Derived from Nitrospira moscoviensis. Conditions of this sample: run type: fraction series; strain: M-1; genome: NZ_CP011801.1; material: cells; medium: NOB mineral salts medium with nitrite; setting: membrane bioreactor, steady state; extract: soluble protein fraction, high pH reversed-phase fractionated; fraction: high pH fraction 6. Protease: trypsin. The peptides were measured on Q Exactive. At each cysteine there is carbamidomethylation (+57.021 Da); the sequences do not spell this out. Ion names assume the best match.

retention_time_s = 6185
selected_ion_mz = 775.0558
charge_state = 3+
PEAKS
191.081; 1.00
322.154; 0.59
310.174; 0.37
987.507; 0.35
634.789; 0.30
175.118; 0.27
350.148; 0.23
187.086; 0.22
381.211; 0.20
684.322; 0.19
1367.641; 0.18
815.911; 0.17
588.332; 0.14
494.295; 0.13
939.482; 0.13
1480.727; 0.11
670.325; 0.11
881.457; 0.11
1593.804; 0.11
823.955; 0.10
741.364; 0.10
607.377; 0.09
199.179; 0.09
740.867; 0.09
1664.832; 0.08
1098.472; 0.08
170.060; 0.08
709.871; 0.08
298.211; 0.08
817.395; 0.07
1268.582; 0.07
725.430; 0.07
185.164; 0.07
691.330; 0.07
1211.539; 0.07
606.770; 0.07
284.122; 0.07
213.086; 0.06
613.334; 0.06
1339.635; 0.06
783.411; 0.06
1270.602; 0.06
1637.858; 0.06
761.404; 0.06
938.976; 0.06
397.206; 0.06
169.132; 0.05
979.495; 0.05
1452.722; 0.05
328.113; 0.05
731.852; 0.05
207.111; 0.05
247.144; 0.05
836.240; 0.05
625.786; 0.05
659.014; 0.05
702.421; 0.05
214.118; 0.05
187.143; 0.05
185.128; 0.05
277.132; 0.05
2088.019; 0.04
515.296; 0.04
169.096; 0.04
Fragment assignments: 310.174 is y2 +YK; 381.211 is y3 +A; 494.295 is y4 +L; 607.377 is y5 +L; 823.955 is y14^2; 938.976 is y16^2 +DD; 987.507 is y17^2 +P; 350.148 is b2 +YW; 322.154 is a2; 298.211 is int LLA; 328.113 is int PDD
Hits:
#1 YWPDDNELREELGVLLAYK, probability 0.98
Mods: none | Formula: C107H159N25O33 | Explained intensity: 29% | Protein: DUF262 domain-containing protein (NITMOv2_3340, A0A0K2GFJ8) | Neutral mass: 2322.146 Da | Order not fixed by the main ion series: Y1-W2, N6-V14, Y18-K19